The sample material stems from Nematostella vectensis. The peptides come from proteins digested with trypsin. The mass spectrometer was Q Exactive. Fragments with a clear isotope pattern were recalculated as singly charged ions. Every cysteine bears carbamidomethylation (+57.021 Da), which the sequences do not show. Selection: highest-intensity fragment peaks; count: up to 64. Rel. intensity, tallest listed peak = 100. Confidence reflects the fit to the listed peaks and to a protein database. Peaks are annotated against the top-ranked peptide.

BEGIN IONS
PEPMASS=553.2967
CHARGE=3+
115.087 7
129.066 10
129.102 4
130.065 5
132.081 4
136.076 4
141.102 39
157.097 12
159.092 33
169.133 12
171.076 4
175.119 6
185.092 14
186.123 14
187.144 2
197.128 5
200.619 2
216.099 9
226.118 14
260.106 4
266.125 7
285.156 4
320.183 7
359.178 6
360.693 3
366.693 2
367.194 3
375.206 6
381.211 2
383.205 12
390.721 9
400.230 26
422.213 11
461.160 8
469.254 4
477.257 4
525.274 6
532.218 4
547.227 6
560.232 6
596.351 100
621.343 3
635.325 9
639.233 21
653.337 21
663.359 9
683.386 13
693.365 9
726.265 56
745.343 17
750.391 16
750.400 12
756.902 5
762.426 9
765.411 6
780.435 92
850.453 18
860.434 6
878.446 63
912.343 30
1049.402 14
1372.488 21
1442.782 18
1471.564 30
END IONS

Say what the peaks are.
175.119: y1
400.230: y3
200.619: y3^2
596.351: y5
683.386: y6
780.435: y7
390.721: y7^2
1442.782: y13
765.411: y14^2
129.066: b2
216.099: b3
469.254: b5
653.337: b7
750.391: b8
878.446: b9
383.205: y3-NH3
762.426: y7-H2O
756.902: y14-NH3^2
635.325: b7-H2O
366.693: b8-H2O^2
860.434: b9-H2O
850.453: a9
157.097: int(SP-CO)
169.133: int(PV-CO)
185.092: int(SP)
197.128: int(PV)
226.118: int(PQ)
381.211: int(PSPV)
663.359: int(PRPSPQ)

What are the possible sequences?
1. GASPRPSPQPSPVPQR, 99%

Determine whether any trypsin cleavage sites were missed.
None were missed.